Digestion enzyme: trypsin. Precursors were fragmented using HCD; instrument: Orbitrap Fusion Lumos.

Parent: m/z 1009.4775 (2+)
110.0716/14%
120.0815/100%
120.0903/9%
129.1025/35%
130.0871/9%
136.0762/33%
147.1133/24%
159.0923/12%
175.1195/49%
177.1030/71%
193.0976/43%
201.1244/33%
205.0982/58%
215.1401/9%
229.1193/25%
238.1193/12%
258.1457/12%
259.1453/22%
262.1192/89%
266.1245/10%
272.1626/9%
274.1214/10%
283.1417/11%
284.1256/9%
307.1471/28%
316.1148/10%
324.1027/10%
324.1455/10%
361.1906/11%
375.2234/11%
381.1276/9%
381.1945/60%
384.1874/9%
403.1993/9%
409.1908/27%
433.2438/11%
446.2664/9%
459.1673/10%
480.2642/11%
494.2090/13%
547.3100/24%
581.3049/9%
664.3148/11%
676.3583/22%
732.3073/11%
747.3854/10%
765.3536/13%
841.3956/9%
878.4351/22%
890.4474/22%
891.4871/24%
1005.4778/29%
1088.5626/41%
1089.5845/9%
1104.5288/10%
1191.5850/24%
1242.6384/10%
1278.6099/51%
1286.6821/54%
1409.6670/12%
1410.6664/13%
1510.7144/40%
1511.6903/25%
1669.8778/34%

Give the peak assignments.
[(147.1133, "y_1"), (375.2234, "y_3"), (446.2664, "y_4"), (547.3100, "y_5"), (676.3583, "y_6"), (747.3854, "y_7"), (890.4474, "y_8"), (1005.4778, "y_9"), (1104.5288, "y_10"), (1191.5850, "y_11"), (1278.6099, "y_12"), (1409.6670, "y_13"), (1510.7144, "y_14"), (205.0982, "b_2"), (262.1192, "b_3"), (409.1908, "b_4"), (129.1025, "y_1-H2O"), (130.0871, "y_1-NH3"), (258.1457, "y_2-H2O"), (177.1030, "a_2"), (381.1945, "a_4"), (201.1244, "internal VT"), (229.1193, "internal VE"), (272.1626, "internal TAV"), (120.0815, "Imm-F"), (1410.6664, "y_13 isotope")]

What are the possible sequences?
GFGFVTMSSVDE[Methyl]AETAVEK
Confidence: probable, 90%

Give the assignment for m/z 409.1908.
That's b_4 at m/z 409.1908, in other words the first 4 residues (GFGF), charge 1+.

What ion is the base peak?
m/z 120.0815 is due to Imm-F, that is, the immonium ion of phenylalanine.

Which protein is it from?
31 kDa ribonucleoprotein, chloroplastic (CP31A, Q04836), residues 192 to 210 (not unique: other genes encoding it, 2).